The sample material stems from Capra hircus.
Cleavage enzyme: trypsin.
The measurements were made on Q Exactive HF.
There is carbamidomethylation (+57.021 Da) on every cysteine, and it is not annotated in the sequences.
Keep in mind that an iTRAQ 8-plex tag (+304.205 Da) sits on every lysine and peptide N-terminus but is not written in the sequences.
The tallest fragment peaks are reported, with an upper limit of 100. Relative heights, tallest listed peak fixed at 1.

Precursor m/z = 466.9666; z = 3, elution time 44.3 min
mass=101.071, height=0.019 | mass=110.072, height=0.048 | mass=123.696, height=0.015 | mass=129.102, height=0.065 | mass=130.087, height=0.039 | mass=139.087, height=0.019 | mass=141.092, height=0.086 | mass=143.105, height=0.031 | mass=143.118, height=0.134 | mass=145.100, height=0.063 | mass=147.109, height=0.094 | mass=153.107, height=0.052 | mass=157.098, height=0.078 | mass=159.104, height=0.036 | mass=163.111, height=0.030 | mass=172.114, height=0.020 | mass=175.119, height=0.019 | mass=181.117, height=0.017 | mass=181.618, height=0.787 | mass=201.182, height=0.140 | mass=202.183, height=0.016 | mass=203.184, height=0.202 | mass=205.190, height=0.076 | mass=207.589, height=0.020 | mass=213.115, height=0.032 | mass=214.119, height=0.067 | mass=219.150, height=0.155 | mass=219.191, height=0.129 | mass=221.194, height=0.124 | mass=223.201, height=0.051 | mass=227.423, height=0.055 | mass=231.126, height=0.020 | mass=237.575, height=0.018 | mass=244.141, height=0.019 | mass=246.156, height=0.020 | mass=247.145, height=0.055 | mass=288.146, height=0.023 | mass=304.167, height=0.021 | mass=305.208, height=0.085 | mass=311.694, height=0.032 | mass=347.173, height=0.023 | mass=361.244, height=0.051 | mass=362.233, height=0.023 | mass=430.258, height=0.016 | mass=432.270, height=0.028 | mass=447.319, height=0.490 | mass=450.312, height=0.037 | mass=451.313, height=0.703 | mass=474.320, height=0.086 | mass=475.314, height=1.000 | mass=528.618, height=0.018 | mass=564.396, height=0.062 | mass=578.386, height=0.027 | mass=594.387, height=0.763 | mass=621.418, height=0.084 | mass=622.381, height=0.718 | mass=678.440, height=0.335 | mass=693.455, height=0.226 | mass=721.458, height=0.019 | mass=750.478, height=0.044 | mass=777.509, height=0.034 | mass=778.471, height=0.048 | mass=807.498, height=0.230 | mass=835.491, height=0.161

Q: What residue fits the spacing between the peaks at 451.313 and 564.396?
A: The spacing of 113.083 matches leucine or isoleucine (L/I), whose residue mass is 113.084.

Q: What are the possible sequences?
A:
- AFVVNIK (prob. 0.85)
- AVFVNIK (prob. 0.05)
These differ by one swap of neighbours.

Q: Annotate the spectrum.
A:
305.208	tag ion
451.313	y1
564.396	y2
594.387	a3
622.381	b3
678.440	y3
777.509	y4
807.498	a5
835.491	b5

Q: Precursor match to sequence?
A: The calculated m/z is 466.9691, so the error is -5.4 ppm.

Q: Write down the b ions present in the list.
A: b3 and b5.

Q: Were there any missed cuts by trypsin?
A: Missed sites: 0.